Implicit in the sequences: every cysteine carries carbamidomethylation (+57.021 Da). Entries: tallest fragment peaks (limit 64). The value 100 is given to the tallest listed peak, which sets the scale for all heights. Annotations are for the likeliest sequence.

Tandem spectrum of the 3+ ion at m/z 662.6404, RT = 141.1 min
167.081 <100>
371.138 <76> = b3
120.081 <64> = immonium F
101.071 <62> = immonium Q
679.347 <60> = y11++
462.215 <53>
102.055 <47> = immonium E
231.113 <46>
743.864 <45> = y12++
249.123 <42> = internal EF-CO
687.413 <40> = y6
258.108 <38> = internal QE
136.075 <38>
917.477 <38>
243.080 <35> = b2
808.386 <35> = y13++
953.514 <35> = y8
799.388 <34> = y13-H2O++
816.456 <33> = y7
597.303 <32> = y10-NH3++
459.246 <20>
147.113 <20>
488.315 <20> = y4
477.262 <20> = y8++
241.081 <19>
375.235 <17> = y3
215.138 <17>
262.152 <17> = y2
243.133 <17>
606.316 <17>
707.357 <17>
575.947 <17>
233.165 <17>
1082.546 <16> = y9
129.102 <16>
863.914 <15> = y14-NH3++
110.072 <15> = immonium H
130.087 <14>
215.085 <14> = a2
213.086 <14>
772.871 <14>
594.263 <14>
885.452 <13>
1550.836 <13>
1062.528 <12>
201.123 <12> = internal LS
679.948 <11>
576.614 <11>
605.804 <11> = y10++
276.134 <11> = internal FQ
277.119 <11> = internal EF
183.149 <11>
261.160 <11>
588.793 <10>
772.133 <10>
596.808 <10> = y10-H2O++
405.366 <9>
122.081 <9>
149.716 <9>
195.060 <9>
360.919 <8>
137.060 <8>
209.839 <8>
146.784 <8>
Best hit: [Gln->pyro-Glu]-QMQEEFQEHEAQLLSR
Certainty: 99%
PTMs: cyclisation to pyroglutamate on the N-terminus | Theoretical neutral mass: 1984.8949 Da | Share of listed intensity explained: 56% | Residues whose order the peaks leave open: Q1-M2, A11-Q12, S15-R16

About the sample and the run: Species: Homo sapiens. Recorded for this sample: method: Q Exactive, LC-MS/MS. Cleaved with trypsin. Precursors were fragmented using HCD.